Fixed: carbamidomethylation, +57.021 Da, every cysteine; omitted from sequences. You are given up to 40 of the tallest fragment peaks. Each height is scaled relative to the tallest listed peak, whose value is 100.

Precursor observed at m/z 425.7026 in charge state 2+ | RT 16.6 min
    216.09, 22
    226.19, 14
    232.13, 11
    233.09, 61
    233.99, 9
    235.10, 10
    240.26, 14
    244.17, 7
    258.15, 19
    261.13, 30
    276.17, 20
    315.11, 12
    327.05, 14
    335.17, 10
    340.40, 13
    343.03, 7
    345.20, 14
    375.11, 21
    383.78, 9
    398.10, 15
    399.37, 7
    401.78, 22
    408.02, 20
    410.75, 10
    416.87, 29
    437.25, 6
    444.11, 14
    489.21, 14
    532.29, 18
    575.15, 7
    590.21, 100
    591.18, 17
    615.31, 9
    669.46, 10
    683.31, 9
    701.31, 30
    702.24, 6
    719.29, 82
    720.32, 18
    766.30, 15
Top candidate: METNVEK [98%]
Modified residues: none
Precursor mass error: +0.5 ppm
Bond coverage: 5 of 6
Measured neutral mass: 849.391 Da
Residues whose order the peaks leave open: E6-K7
Ion assignments:
a2 233.09
y2-H2O 258.15
b2 261.13
y2 276.17
y3 375.11
precursor-H2O(2+) 416.87
y4 489.21
b5 575.15
y5 590.21
y5 M+1 591.18
y6-H2O 701.31
y6 719.29
y6 M+1 720.32

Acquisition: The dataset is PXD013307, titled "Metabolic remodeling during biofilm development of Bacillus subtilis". Sampled organism(s): Bacillus subtilis subsp. subtilis NCIB 3610 = ATCC 6051 = DSM 10. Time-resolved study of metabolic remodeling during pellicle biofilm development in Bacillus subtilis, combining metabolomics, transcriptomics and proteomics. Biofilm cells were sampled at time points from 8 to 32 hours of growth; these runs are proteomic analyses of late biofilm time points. The sample: strain: NCIB 3610; material: pellicle biofilm cells; time: 32 h. The protease used was trypsin. Fragment ions were generated by HCD. Expect fragment mass errors of up to 0.5 m/z.